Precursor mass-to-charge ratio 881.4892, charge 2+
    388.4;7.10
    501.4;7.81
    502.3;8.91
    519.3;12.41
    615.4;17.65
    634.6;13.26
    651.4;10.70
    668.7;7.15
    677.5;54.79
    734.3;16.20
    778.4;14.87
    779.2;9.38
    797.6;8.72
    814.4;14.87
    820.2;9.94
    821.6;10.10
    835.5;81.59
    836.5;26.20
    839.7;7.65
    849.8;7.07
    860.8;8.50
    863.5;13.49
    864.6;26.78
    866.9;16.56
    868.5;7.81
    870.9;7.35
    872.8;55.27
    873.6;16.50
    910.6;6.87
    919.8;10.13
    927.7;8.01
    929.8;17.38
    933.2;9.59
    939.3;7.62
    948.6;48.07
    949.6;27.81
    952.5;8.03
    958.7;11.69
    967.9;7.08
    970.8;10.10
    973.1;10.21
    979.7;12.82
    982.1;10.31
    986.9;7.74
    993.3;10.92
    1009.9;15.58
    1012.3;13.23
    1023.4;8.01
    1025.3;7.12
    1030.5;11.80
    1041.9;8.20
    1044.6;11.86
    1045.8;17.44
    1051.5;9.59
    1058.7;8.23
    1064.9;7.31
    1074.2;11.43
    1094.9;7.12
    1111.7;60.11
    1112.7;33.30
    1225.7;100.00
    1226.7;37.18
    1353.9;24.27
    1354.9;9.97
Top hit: (-17.03)-QALIKNYLGYNLVNR (confidence 0.99)
Calculated monoisotopic mass: 1760.9574 Da
Precursor error: +3.7 ppm
Intensity explained: 59%
Bonds covered: 9 of 14
Protein's organism: Mesomycoplasma hyopneumoniae
Matched peaks:
    388.4;7.10 = y3
    501.4;7.81 = y4
    502.3;8.91 = ?
    519.3;12.41 = ?
    615.4;17.65 = y5
    634.6;13.26 = ?
    651.4;10.70 = b6
    668.7;7.15 = ?
    677.5;54.79 = y11++
    734.3;16.20 = ?
    778.4;14.87 = y6
    779.2;9.38 = y6 M+1
    797.6;8.72 = b7-NH3
    814.4;14.87 = b7
    820.2;9.94 = ?
    821.6;10.10 = ?
    835.5;81.59 = y7
    836.5;26.20 = y7 M+1
    839.7;7.65 = ?
    849.8;7.07 = ?
    860.8;8.50 = ?
    863.5;13.49 = ?
    864.6;26.78 = ?
    866.9;16.56 = ?
    868.5;7.81 = ?
    870.9;7.35 = ?
    872.8;55.27 = prec-H2O++
    873.6;16.50 = ?
    910.6;6.87 = b8-NH3
    919.8;10.13 = ?
    927.7;8.01 = b8
    929.8;17.38 = ?
    933.2;9.59 = ?
    939.3;7.62 = ?
    948.6;48.07 = y8
    949.6;27.81 = y8 M+1
    952.5;8.03 = ?
    958.7;11.69 = ?
    967.9;7.08 = ?
    970.8;10.10 = ?
    973.1;10.21 = ?
    979.7;12.82 = ?
    982.1;10.31 = ?
    986.9;7.74 = ?
    993.3;10.92 = ?
    1009.9;15.58 = ?
    1012.3;13.23 = ?
    1023.4;8.01 = ?
    1025.3;7.12 = ?
    1030.5;11.80 = ?
    1041.9;8.20 = ?
    1044.6;11.86 = ?
    1045.8;17.44 = ?
    1051.5;9.59 = ?
    1058.7;8.23 = ?
    1064.9;7.31 = ?
    1074.2;11.43 = ?
    1094.9;7.12 = ?
    1111.7;60.11 = y9
    1112.7;33.30 = y9 M+1
    1225.7;100.00 = y10
    1226.7;37.18 = y10 M+1
    1353.9;24.27 = y11
    1354.9;9.97 = y11 M+1

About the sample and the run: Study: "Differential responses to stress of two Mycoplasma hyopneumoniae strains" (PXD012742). Organisms in this study: Mesomycoplasma hyopneumoniae J and Mesomycoplasma hyopneumoniae 7448. Sample details: strain: 7448; treatment: control (no stress). The protein sample was treated with trypsin for digestion. Acquisition: CID on LTQ Orbitrap Elite. Fragment m/z values are accurate only to about 0.5.